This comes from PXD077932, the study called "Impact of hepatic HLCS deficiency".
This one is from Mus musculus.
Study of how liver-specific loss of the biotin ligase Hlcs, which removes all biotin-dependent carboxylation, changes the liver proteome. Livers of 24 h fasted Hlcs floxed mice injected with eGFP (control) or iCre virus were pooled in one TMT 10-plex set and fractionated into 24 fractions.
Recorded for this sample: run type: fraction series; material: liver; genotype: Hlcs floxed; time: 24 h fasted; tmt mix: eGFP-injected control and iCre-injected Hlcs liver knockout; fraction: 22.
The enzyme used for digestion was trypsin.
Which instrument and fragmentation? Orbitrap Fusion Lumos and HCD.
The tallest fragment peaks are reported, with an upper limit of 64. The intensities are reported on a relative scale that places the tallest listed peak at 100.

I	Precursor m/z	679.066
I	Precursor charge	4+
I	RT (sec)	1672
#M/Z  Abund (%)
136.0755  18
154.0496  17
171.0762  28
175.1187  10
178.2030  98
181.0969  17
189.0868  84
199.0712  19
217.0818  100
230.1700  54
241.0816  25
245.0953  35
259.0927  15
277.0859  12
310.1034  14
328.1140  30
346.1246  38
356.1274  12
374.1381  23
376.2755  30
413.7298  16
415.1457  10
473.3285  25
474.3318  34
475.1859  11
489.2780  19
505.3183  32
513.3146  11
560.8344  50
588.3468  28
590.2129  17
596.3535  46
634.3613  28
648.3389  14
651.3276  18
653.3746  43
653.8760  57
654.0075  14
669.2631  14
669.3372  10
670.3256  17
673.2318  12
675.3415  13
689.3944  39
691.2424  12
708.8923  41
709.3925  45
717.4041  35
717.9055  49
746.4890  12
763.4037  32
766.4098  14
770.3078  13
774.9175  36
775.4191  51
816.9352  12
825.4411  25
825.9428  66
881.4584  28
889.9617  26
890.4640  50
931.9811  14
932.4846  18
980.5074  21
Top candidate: SEESEEPM(+15.99)ETDQNAK(+229.16)EEEK(+229.16) [highly likely, 95%]
Molecular formula: C104[13C]8H179N25[15N]2O48S | Monoisotopic mass: 2712.2326 Da | Explained intensity: 65% | Bond coverage: 14 of 18 | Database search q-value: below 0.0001 | Species: Mus musculus | Measured neutral mass: 2712.235 Da | Stretches of unproven order: S1-E2, S4-E6, P7-M8
Ions assigned: 217.08 b2, 189.09 a2, 653.88 y7^2 isotope, 230.17 intact tag, 775.42 y9^2 isotope, 890.46 y11^2 isotope, 560.83 y5^2, 717.91 y8^2 isotope, 596.35 y6^2, 709.39 y8-NH3^2 isotope, 653.37 y7^2, 708.89 y8-NH3^2, 346.12 b3, 774.92 y9^2, 717.40 y8^2, 245.10 internal-PM(+15.99), 505.32 y2, 763.40 y4, 376.28 y1, 328.11 b3-H2O, 634.36 y3, 889.96 y11^2, 825.44 y10^2, 241.08 internal-EE-H2O, 374.14 internal-EPM(+15.99), 199.07 b2-H2O, 590.21 internal-PM(+15.99)ETD, 259.09 internal-EE, 766.41 y9-NH3^2, 816.94 y10-NH3^2, 691.24 b6, 277.09 internal-M(+15.99)E, 673.23 b6-H2O, 356.13 internal-EPM(+15.99)-H2O, 475.19 internal-PM(+15.99)ET, 415.15 b4-H2O